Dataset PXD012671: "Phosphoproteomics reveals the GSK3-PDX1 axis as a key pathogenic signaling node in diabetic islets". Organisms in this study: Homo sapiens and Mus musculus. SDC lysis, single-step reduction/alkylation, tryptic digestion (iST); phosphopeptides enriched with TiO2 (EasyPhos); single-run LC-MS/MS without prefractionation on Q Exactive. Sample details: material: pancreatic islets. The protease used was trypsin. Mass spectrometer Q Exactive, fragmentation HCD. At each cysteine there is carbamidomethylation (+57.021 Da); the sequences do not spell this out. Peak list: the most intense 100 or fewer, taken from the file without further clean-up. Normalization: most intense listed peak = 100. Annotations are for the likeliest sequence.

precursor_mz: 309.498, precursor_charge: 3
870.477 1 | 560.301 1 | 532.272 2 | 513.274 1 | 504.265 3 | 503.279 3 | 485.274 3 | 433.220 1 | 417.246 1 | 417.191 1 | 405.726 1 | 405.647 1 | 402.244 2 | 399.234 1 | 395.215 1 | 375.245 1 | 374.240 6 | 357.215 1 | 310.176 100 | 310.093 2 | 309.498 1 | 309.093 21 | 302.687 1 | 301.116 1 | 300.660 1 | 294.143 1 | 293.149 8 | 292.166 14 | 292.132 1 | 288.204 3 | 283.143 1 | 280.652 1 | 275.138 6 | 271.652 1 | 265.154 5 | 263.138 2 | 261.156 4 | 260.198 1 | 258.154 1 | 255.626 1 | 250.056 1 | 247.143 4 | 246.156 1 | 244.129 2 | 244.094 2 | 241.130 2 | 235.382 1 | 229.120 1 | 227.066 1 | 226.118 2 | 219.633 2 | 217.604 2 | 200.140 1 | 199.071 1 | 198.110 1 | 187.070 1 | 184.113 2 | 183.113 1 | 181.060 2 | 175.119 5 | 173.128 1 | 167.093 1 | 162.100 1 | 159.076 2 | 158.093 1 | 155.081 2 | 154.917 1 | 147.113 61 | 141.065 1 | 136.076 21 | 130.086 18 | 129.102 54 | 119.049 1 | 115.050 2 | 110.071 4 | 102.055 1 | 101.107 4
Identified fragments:
175.119 → y1 +R
288.204 → y2 +I
417.246 → y3 +E
532.272 → y4 +D
258.154 → b2 +TR
395.215 → b3 +H
198.110 → b3++
255.626 → b4++ +D
158.093 → y1-NH3
399.234 → y3-H2O
241.130 → b2-NH3
309.498 → precursor+++
102.055 → immonium E
110.071 → immonium H
First choice: TRHDEIR (90%)
Modifications: none
Monoisotopic mass: 925.4730 Da
Explained intensity: 6%
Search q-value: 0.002
Protein match: Pituitary tumor-transforming gene 1 protein-interacting protein (PTTG1IP, P53801)
Residues: 156-162
Species: Homo sapiens
Order not shown by the fragments: T1-R2